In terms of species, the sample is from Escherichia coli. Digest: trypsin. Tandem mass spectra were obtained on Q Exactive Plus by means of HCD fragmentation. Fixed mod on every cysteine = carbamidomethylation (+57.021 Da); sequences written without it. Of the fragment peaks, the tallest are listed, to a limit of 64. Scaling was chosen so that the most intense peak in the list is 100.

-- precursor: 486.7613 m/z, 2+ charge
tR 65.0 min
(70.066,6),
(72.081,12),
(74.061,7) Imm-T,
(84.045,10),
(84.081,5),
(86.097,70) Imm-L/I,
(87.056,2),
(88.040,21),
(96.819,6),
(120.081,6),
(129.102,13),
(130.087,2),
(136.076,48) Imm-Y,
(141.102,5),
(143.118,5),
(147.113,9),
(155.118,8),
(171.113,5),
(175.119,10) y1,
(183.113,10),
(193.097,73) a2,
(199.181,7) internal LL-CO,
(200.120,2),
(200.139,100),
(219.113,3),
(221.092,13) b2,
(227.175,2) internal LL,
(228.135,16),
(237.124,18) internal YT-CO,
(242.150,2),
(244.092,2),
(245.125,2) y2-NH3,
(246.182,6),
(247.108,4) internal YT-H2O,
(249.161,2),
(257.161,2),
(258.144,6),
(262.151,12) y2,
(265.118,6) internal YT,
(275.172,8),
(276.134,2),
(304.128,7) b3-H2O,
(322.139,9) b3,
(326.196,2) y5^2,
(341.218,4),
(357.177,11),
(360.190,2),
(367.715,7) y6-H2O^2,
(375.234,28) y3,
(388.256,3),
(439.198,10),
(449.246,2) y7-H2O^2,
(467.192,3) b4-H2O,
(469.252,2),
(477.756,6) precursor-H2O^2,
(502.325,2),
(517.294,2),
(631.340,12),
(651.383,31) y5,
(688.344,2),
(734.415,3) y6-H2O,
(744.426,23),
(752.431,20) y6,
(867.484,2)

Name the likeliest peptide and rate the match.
{"GYTYLLSR": "99%"}
Looks chimeric with: NILNELQK, 2+, precursor 486.28. Ions: y1 147.113, b2 228.135, y2 275.172, b3 341.218, y3 388.256, y5 631.340, y6 744.426